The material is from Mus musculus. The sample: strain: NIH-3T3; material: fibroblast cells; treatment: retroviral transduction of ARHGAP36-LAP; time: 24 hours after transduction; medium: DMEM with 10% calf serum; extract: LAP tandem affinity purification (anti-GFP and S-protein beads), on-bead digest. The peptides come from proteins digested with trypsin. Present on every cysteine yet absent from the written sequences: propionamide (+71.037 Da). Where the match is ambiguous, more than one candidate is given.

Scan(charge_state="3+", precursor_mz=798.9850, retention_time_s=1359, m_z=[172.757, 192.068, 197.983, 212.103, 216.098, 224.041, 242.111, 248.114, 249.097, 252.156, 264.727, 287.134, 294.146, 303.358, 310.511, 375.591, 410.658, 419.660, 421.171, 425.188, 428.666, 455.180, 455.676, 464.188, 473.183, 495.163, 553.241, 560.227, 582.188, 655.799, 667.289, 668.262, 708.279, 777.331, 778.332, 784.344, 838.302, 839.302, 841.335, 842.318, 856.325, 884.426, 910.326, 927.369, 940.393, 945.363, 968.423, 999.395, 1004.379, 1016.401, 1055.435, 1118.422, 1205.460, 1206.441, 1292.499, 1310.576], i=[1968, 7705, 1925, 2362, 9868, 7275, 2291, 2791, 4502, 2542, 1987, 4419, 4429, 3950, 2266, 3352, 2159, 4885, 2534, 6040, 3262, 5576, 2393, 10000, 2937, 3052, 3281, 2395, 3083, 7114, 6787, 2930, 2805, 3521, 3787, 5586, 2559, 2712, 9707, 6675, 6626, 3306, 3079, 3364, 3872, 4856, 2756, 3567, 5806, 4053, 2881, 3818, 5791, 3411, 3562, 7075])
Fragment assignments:
  248.11 b2-H2O+
  249.10 b2-NH3+
  294.15 y2+
  421.17 y6++
  425.19 y3+
  428.67 b8-H2O++
  464.19 b9-H2O++
  473.18 b9++
  495.16 b4-NH3+
  553.24 y4+
  582.19 b5-NH3+
  667.29 y5+
  777.33 y6-CH4SO+
  841.34 y6+
  856.33 b8-H2O+
  927.37 b9-H2O+
  940.39 y7-CH4SO+
  945.36 b9+
  999.40 b10-NH3+
  1004.38 y7+
  1016.40 b10+
  1118.42 y8+
  1205.46 y9+
  1292.50 y10+
Candidate: QHMDSSTSAASSSNYCNQMM(ox)K (95%); or QHMDSSTSAASSSNYCNQM(ox)MK (5%)
Too few site-determining ions to place the modification firmly.
Modified residues: oxidation on M20
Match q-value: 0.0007
Protein: Ribonuclease pancreatic (RNASE1, P61823)
Precursor neutral mass: 2393.933 Da